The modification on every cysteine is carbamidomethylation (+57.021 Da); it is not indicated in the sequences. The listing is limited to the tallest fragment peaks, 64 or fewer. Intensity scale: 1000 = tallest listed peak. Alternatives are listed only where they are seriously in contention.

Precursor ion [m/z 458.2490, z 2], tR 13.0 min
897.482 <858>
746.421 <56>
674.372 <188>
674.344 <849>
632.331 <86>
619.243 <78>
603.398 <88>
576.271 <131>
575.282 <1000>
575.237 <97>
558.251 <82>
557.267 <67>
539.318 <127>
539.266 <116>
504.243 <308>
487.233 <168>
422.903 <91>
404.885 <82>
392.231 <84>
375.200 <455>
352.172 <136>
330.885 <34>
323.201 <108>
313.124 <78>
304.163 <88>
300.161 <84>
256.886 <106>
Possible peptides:
1. QIVAEAER, probability 0.99
Chemical formula: C38H66N12O14; Precursor mass error: +1.4 ppm; Intensity explained: 50%; Cleavages seen: 5 of 7; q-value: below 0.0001; Source protein: tRNA-2-methylthio-N(6)-dimethylallyladenosine synthase (miaB, Q57AB1); Organism: Brucella abortus; Precursor neutral mass: 914.483 Da; Stretches of unproven order: Q1-I2, E7-R8
Fragment ions:
y2 304.163
y3 375.200
y4 504.243
y5 575.282
y6 674.344
y5-H2O 557.267
y5-NH3 558.251

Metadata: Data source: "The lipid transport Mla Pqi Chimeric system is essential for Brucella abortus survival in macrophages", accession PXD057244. The specimen is from Brucella abortus. Sample details: material: cell lysate; extract: Strep-tag affinity pull-down of MpcA (MagStrep XT beads). Digestion was done with trypsin. The experiment used timsTOF Pro as its mass spectrometer.